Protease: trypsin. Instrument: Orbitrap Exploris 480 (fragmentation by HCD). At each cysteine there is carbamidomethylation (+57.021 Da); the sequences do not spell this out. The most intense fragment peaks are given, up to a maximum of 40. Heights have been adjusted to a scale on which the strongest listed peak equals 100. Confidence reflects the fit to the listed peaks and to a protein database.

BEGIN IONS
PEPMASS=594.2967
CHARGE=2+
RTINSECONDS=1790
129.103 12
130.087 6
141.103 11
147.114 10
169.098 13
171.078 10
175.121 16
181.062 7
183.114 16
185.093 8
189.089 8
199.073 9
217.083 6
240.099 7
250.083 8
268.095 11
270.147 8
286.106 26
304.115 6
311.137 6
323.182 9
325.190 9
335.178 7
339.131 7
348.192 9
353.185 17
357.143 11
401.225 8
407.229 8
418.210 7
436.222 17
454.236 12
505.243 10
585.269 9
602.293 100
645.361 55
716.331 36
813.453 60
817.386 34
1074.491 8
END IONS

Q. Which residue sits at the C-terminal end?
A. K, that is, lysine.

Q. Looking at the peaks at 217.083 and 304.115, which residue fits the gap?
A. The gap comes to 87.032. The residue that fits is serine (S), residue mass 87.032.

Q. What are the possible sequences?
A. ESSAPAPTVNSK
Chance of being right: 0.90
Competing matches: none found

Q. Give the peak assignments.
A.
129.103 y1-H2O
130.087 y1-NH3
147.114 y1
189.089 a2
199.073 b2-H2O
217.083 b2
270.147 internal APT
286.106 b3-H2O
304.115 b3
323.182 y6++
348.192 y3
357.143 b4-H2O
407.229 y8++
645.361 y6
813.453 y8

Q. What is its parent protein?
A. MYND-type domain-containing protein (101744038, A0A8R1WK10), residues 365 to 376.

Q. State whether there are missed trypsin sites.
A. None present.

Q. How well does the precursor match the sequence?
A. The error is -3.5 ppm, given a calculated m/z of 594.2988.

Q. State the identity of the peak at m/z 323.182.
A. Ion: y6++. m/z: 323.182. Corresponds to the last 6 residues (PTVNSK), charge 2+.